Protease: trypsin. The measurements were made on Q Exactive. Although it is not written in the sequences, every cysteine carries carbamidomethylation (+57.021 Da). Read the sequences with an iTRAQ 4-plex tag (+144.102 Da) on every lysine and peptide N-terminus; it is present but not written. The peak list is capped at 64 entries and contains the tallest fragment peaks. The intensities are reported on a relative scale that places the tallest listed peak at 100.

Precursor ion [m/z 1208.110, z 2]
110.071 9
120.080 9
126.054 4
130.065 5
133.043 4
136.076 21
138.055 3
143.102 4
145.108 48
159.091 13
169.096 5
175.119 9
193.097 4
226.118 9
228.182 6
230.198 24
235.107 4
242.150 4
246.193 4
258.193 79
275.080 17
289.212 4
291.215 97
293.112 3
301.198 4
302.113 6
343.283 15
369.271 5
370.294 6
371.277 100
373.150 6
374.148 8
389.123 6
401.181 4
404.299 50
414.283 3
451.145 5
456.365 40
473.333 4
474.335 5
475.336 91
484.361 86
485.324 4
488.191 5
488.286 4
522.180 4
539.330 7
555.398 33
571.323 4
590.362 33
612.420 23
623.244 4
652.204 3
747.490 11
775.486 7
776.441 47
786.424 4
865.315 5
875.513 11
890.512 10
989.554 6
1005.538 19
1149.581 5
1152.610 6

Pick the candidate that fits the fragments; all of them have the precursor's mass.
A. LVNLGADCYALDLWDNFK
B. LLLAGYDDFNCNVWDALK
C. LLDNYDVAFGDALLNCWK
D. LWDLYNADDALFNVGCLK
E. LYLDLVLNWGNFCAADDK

B
Compare the matched b and y ions: 2 for A, 17 for B, 3 for C, 3 for D and 2 for E.

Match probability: 99%
Assignments:
120.08: F immonium
133.04: C(cam) immonium
136.08: Y immonium
145.11: cleaved tag
159.09: W immonium
230.20: a1
242.15: int(LAG)
258.19: b1
275.08: int(NC)
291.22: y1
302.11: int(WD)
343.28: a2
371.28: b2
373.15: int(WDA)
374.15: int(CNV)
389.12: int(NCN)
401.18: int(VWD)
404.30: y2
451.15: int(GYDD)
456.37: a3
475.34: y3
484.36: b3
488.19: int(NCNV)
555.40: b4
590.36: y4
612.42: b5
747.49: a6
775.49: b6
776.44: y5
875.51: y6
890.51: b7
989.55: y7
1005.54: b8
1149.58: y8
1152.61: b9